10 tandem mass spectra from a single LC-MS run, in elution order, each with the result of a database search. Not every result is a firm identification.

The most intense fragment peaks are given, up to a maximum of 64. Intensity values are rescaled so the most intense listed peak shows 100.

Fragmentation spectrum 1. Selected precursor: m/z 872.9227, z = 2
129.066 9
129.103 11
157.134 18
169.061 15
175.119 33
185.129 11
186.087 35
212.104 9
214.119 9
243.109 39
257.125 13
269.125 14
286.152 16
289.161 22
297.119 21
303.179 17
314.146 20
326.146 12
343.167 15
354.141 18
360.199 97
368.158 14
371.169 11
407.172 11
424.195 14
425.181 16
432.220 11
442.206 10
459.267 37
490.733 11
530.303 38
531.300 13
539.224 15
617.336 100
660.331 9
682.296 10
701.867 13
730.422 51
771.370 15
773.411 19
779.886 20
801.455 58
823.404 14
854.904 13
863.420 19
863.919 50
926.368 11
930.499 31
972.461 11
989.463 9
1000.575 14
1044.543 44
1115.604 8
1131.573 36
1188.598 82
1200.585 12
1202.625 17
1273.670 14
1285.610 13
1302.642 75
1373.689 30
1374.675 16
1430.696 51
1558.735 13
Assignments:
175.119	y1 +R
289.161	y2 +N
360.199	y3 +A
459.267	y4 +V
530.303	y5 +A
617.336	y6 +S
730.422	y7 +L
801.455	y8 +A
930.499	y9 +E
1044.543	y10 +N
1131.573	y11 +S
1188.598	y12 +G
1302.642	y13 +N
1373.689	y14 +A
1430.696	y15 +G
779.886	y17++ +GA
186.087	b2 +GQ
243.109	b3 +G
314.146	b4 +A
371.169	b5 +G
442.206	b6 +A
1285.610	y13-NH3
771.370	y17-NH3++
169.061	b2-NH3
297.119	b4-NH3
354.141	b5-NH3
424.195	b6-H2O
425.181	b6-NH3
539.224	b7-NH3
682.296	b9-H2O
926.368	b11-NH3
286.152	a4
863.420	precursor-H2O++
129.066	internal GA
157.134	internal AL-CO
185.129	internal AL
257.125	internal QGA
863.919	precursor-H2O++ isotope
Candidate: GQGAGANGSNEALSAVANR via the M+1 peak
Assignment confidence: 0.99

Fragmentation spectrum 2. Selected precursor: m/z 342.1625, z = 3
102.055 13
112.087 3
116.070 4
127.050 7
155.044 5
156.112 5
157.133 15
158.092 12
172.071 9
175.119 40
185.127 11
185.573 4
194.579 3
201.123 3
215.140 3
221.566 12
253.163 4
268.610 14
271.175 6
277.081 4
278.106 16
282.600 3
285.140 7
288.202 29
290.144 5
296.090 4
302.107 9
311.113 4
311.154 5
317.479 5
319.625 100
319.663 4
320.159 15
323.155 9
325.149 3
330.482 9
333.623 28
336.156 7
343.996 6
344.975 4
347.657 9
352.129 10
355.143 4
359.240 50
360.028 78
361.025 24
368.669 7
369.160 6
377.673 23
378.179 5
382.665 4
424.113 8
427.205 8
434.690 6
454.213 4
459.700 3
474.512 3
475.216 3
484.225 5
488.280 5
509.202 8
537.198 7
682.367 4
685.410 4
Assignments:
175.119	y1 +R
288.202	y2 +L
359.240	y3 +A
488.280	y4 +E
377.673	y6++ +D(+37.95)I
427.205	y7++ +V
285.140	y7+++
484.225	y8++ +N
323.155	y8+++
172.071	b2 +GN
424.113	b4 +VD(+37.95)
537.198	b5 +I
158.092	y1-NH3
271.175	y2-NH3
368.669	y6-H2O++
369.160	y6-NH3++
155.044	b2-NH3
509.202	a5
336.156	precursor-H2O+++
102.055	imm(E)
112.087	imm(R-NH3)
Candidate: GNVDIEALR, carrying a calcium ion in place of two protons (+37.947 Da) at an undetermined site
Assignment confidence: 0.90

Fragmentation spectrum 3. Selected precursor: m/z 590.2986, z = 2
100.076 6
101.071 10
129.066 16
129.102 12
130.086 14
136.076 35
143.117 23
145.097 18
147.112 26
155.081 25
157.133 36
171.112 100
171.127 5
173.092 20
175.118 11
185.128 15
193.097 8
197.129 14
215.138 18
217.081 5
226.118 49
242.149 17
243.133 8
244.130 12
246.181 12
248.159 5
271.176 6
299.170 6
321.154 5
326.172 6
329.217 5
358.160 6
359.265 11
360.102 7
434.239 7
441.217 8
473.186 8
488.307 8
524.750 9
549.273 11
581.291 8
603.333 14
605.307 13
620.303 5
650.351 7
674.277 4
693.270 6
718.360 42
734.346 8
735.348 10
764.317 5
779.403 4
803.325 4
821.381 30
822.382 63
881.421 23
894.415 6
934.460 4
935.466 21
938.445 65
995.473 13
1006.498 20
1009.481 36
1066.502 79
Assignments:
175.118	y1 +R
605.307	y5
734.346	y6 +E
821.381	y7 +S
934.460	y8 +L
173.092	b2 +AT
244.130	b3 +A
155.081	b2-H2O
226.118	b3-H2O
145.097	a2
735.348	y6 isotope
822.382	y7 isotope
935.466	y8 isotope
Candidate: ATALSEGELMR via the M+2 peak
Assignment confidence: 0.99

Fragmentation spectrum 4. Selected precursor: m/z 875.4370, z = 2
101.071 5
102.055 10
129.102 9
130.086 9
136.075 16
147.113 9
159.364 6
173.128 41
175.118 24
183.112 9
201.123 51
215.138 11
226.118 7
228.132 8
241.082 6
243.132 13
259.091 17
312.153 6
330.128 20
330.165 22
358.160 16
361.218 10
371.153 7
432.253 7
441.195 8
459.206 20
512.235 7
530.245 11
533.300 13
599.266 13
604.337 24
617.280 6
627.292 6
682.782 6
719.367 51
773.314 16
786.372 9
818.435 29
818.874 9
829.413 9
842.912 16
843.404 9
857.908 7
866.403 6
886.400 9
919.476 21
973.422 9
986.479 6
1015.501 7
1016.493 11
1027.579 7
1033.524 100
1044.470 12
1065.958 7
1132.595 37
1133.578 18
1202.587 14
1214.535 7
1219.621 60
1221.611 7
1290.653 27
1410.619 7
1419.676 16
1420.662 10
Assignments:
175.118	y1 +R
361.218	y3 +SV
432.253	y4 +A
533.300	y5 +T
604.337	y6 +A
719.367	y7 +D
818.435	y8 +V
919.476	y9 +T
1033.524	y10 +N
1132.595	y11 +V
1219.621	y12 +S
1290.653	y13 +A
201.123	b2 +SL
330.165	b3 +E
459.206	b4 +E
530.245	b5 +A
617.280	b6 +S
1015.501	y10-H2O
1016.493	y10-NH3
1202.587	y12-NH3
183.112	b2-H2O
312.153	b3-H2O
441.195	b4-H2O
512.235	b5-H2O
599.266	b6-H2O
173.128	a2
215.138	internal LE-CO
241.082	internal EE-H2O
243.132	internal LE
259.091	internal EE
330.128	internal EEA
102.055	imm(E)
Candidate: SLEEASVNTVDATASVR via the M+1 peak
Assignment confidence: 0.99

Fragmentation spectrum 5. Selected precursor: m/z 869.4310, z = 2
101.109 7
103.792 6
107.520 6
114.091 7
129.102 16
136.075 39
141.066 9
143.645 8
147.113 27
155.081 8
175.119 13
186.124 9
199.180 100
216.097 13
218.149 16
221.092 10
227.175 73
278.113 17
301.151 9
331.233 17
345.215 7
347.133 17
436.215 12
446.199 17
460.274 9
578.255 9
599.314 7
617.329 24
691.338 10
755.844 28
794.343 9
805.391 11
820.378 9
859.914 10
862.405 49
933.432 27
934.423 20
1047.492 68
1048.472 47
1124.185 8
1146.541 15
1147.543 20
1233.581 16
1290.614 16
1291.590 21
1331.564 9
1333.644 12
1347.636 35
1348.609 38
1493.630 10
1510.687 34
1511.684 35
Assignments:
147.113	y1 +K
218.149	y2 +A
331.233	y3 +L
460.274	y4 +E
691.338	y6 +C(+57.02)A
805.391	y7 +N
862.405	y8 +G
933.432	y9 +A
1047.492	y10 +N
1146.541	y11 +V
1233.581	y12 +S
1290.614	y13 +G
1347.636	y14 +G
1510.687	y15 +Y
755.844	y15++
227.175	b2 +II
129.102	y1-H2O
199.180	a2
859.914	precursor-H2O++
221.092	internal YG
278.113	internal YGG
301.151	internal SVN
136.075	imm(Y)
1147.543	y11 isotope
1511.684	y15 isotope
Candidate: IIYGGSVNAGNC(+57.02)AELAK via the M+1 peak
Assignment confidence: 0.65
Alternatives: IIYGGSVN(+0.98)AGNC(+57.02)AELAK, 0.20

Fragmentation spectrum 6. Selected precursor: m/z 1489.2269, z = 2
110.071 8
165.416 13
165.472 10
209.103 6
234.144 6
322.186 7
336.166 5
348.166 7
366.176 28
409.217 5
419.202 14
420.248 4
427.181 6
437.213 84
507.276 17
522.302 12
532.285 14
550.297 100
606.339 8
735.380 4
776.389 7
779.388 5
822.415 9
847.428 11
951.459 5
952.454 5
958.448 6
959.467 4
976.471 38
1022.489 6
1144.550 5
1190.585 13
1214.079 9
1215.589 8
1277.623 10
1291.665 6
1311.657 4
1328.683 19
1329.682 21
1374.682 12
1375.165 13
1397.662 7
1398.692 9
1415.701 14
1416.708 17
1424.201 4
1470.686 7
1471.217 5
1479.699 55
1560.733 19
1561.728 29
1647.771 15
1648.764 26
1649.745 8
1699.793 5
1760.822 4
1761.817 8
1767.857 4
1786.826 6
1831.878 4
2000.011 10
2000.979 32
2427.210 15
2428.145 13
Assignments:
234.144	y2 +SK
420.248	y4 +SV
507.276	y5 +S
606.339	y6 +V
735.380	y7 +E
822.415	y8 +S
951.459	y9 +E
1022.489	y10 +A
1190.585	y12 +PA
1277.623	y13 +S
1560.733	y16 +PGE
1647.771	y17 +S
1760.822	y18 +I
1831.878	y19 +A
366.176	b3 +EVH
437.213	b4 +A
550.297	b5 +L
776.389	b7 +PE
847.428	b8 +A
976.471	b9 +E
1144.550	b11 +PA
1215.589	b12 +A
1328.683	b13 +I
1415.701	b14 +S
348.166	b3-H2O
419.202	b4-H2O
532.285	b5-H2O
958.448	b9-H2O
1767.857	b18-H2O
409.217	a4
522.302	a5
1479.699	precursor-NH3++
209.103	internal HA
322.186	internal HAL
427.181	internal PEAE
110.071	imm(H)
952.454	y9 isotope
1329.682	b13 isotope
1416.708	b14 isotope
1561.728	y16 isotope
1648.764	y17 isotope
1761.817	y18 isotope
Candidate: EVHALPEAEPAAISPGESPAAESEVSSVSK via the M+2 peak
Assignment confidence: 0.99

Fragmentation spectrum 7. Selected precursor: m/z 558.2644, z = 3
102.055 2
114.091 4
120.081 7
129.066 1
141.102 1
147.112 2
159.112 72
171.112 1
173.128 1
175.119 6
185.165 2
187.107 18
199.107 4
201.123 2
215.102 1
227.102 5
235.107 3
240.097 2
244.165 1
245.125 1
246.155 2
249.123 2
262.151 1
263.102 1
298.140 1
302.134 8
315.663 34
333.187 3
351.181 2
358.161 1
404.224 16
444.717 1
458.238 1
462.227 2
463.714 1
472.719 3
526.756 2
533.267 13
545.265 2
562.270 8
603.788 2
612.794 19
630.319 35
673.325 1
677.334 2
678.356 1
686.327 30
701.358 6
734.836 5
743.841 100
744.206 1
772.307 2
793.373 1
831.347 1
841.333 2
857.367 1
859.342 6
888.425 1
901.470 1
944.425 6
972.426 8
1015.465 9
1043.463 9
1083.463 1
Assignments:
175.119	y1 +R
262.151	y2 +S
333.187	y3 +A
404.224	y4 +A
533.267	y5 +E
630.319	y6 +P
315.663	y6++
701.358	y7 +A
351.181	y7++
901.470	y9 +SL
526.756	y10++ +E(+21.98)
562.270	y11++ +A
612.794	y12++ +T
686.327	y13++ +F
743.841	y14++ +D
793.373	y15++ +V
187.107	b2 +SV
302.134	b3 +D
772.307	b7
859.342	b8 +S
972.426	b9 +L
1043.463	b10 +A
245.125	y2-NH3
603.788	y12-H2O++
734.836	y14-H2O++
841.333	b8-H2O
159.112	a2
831.347	a8
1015.465	a10
173.128	internal SL-CO
199.107	internal PE-CO
201.123	internal SL
215.102	internal VD
227.102	internal PE
235.107	internal DF-CO
249.123	internal FT
263.102	internal DF
298.140	internal APE
102.055	imm(E)
120.081	imm(F)
Candidate: SVDFTAESLAPEAASR + a sodium ion in place of a proton (+21.982 Da) (site open)
Assignment confidence: 0.90

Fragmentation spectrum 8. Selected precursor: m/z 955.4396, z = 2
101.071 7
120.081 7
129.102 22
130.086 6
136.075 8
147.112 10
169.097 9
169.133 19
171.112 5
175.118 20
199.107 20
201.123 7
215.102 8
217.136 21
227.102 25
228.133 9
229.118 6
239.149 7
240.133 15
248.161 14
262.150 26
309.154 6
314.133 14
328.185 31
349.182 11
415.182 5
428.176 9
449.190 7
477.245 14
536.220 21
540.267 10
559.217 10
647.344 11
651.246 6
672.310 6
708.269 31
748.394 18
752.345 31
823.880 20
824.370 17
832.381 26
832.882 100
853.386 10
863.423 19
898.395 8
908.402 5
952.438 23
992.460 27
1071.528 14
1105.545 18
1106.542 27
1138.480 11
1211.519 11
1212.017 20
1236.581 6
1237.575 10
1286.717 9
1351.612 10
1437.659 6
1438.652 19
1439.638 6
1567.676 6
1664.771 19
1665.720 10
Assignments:
175.118	y1 +R
262.150	y2 +S
349.182	y3 +S
477.245	y4 +Q
647.344	y6 +GI
748.394	y7 +T
863.423	y8 +D
992.460	y9 +E
1105.545	y10 +L
1236.581	y11 +M
1351.612	y12 +N(+0.98)
1438.652	y13 +S
1567.676	y14 +E
832.882	y15++ +P
898.395	y16++ +M
824.370	y15-NH3++
217.136	a2
171.112	internal GI
199.107	internal PE-CO
227.102	internal PE
314.133	internal PES
101.071	imm(Q)
1106.542	y10 isotope
1237.575	y11 isotope
Candidate: LMPESN(+0.98)MLEDTGIQSSR via the M+1 peak
Assignment confidence: 0.90

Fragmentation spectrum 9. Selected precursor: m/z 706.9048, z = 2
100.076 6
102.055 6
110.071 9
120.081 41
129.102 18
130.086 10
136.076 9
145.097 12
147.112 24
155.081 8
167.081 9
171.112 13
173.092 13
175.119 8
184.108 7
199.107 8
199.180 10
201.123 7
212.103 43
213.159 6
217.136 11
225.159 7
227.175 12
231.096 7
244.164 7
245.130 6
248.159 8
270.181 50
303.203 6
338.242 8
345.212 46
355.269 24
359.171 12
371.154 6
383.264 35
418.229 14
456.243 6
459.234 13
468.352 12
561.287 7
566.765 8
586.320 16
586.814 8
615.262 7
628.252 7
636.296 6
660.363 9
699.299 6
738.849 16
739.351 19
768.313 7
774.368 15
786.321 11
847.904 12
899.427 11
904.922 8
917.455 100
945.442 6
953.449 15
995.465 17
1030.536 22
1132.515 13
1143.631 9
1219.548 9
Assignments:
147.112	y1 +K
303.203	y3 +GV
418.229	y4 +N(+0.98)
917.455	y9
459.234	y9++
1030.536	y10 +L
1143.631	y11 +I
171.112	b2 +LG
270.181	b3 +V
383.264	b4 +I
129.102	y1-H2O
130.086	y1-NH3
355.269	a4
615.262	internal PDSSLN(+0.98)
Candidate: LGVILPDSSLN(+0.98)GVK
Assignment confidence: 0.98
Mass error: +2.0 ppm

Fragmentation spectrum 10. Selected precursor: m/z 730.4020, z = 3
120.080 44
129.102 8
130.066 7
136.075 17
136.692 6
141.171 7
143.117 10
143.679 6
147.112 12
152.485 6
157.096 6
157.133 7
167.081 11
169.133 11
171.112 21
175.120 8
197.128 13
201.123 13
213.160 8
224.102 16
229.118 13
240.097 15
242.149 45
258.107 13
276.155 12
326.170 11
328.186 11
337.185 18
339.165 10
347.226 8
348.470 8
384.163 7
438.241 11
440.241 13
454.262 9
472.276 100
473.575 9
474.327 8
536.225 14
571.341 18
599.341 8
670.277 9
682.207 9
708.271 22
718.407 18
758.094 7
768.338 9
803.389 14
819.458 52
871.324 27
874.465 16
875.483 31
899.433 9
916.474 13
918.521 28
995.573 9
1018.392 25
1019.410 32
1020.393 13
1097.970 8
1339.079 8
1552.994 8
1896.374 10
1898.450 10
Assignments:
147.112	y1 +K
276.155	y2 +E
472.276	y4 +PV
571.341	y5 +V
718.407	y6 +F
819.458	y7 +T
918.521	y8 +V
258.107	b2 +EQ
803.389	b7
916.474	b8 +L
129.102	y1-H2O
130.066	y2-NH3++
454.262	y4-H2O
599.341	y11-H2O++
240.097	b2-H2O
339.165	b3-H2O
326.170	internal PVE
120.080	imm(F)
Candidate: EQVEGFLLGPSLVTFVPVEK via the M+1 peak
Assignment confidence: 0.99

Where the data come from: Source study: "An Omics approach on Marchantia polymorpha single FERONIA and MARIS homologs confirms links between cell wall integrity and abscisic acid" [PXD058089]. The sample derives from Marchantia polymorpha. Experimental condition: run type: fraction series; material: thallus with rhizoids; pooled conditions: Tak-1, Tak-2, Mpfer-1, Mpmri-1; extract: strong cation exchange fractionation; fraction: SCX fraction 5. Protease used: trypsin. Instrument: Q Exactive Plus; fragmentation: HCD.